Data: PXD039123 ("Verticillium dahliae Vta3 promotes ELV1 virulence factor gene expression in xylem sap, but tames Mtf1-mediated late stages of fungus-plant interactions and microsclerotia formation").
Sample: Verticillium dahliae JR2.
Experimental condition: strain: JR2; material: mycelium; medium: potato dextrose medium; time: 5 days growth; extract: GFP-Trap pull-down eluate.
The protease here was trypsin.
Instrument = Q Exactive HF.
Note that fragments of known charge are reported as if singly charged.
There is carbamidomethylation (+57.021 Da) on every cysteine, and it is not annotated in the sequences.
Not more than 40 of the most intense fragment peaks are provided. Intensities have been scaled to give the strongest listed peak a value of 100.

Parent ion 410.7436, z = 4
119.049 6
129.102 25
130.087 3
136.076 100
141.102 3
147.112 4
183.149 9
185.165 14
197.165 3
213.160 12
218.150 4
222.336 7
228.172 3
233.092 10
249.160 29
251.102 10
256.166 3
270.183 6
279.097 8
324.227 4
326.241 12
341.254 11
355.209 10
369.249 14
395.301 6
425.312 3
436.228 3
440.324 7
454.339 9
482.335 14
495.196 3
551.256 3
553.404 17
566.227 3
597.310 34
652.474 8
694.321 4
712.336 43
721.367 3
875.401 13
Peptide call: VKVLLVLYDGGQHAK
Estimated confidence: 98%
Modified residues: none
Monoisotopic mass: 1638.9457 Da
Precursor mass error: -0.3 ppm
Bonds covered: 10 of 14
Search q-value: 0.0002
Neutral mass: 1638.945 Da
Order not shown by the fragments: V1-K2, V3-L4, G10-Q12
Peak labels: Y immonium = 136.076, y7 = 712.336, y6 = 597.310, y1-18 = 129.102, b5 = 553.404, internal VL-28 = 185.165, y8 = 875.401, internal VL = 213.160, internal VLL = 326.241, internal KVL = 341.254, internal YD-28 = 251.102, y3 = 355.209, internal KVLL = 454.339, b6 = 652.474, internal YD = 279.097, b4 = 440.324, y7-18 = 694.321, y2 = 218.150, y1 = 147.112, internal VLLV = 425.312, y1-17 = 130.087, b2 = 228.172